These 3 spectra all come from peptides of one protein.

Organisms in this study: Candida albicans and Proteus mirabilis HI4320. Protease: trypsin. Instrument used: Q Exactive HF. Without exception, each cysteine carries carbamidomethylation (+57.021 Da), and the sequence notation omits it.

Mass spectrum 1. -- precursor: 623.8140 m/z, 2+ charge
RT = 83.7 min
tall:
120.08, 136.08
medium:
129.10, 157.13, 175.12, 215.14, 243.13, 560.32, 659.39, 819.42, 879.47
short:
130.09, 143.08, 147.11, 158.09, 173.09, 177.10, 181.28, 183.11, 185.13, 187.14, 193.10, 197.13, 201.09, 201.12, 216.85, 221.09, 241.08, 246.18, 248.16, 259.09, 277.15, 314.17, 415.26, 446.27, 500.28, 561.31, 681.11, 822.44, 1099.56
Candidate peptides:
1. FGYGYVNLASR | 0.99
Ion assignments: 120.08: immonium F, 136.08: immonium Y, 157.13: int(LA-CO), 158.09: y1-NH3, 175.12: y1, 177.10: a2, 185.13: int(LA), 193.10: int(GY-CO), 221.09: int(GY), 446.27: y4, 560.32: y5, 659.39: y6, 822.44: y7, 879.47: y8, 1099.56: y10

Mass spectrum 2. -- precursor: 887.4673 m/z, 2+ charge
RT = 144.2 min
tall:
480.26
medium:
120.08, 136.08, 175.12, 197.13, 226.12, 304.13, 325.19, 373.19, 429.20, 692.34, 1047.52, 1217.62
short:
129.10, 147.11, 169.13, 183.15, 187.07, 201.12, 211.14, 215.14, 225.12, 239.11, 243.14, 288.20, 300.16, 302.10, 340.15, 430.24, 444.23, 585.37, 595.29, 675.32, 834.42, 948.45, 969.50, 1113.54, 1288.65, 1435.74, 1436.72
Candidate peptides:
1. LPQFAGIVNAAPN[Deamidated]ASFR | 0.98
Ion assignments: 120.08: immonium F, 175.12: y1, 183.15: a2, 187.07: int(N[Deamidated]A), 211.14: b2, 226.12: int(PQ), 373.19: int(PQF), 444.23: int(PQFA), 480.26: y4, 595.29: y5, 675.32: y6-NH3, 692.34: y6, 834.42: y8, 948.45: y9, 1047.52: y10, 1217.62: y12, 1288.65: y13, 1435.74: y14

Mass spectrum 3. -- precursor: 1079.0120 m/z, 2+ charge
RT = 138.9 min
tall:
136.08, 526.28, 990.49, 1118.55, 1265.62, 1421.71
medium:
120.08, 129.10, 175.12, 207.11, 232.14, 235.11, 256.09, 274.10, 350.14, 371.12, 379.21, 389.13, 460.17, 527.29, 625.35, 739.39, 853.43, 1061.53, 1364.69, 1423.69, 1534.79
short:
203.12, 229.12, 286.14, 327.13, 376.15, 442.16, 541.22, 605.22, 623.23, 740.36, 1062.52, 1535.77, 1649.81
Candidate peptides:
1. YADGTDLGVFGAHNNVFFGR | 0.99
Ion assignments: 120.08: immonium F, 136.08: immonium Y, 175.12: y1, 207.11: a2, 229.12: int(DL), 232.14: y2, 235.11: b2, 256.09: int(DGT-H2O), 274.10: int(DGT), 286.14: int(DLG), 350.14: b3, 379.21: y3, 389.13: int(DGTD), 526.28: y4, 605.22: b6-H2O, 623.23: b6, 625.35: y5, 739.39: y6, 853.43: y7, 990.49: y8, 1061.53: y9, 1118.55: y10, 1265.62: y11, 1364.69: y12, 1421.71: y13, 1534.79: y14, 1649.81: y15

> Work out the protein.
NADH-quinone oxidoreductase (nuoG, B4EZC5, Proteus mirabilis).

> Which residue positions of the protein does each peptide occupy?
YADGTDLGVFGAHNNVFFGR (167-186), FGYGYVNLASR (271-281), LPQFAGIVNAAPNASFR (683-699).

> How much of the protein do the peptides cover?
covered=48; length=910 residues; coverage=5%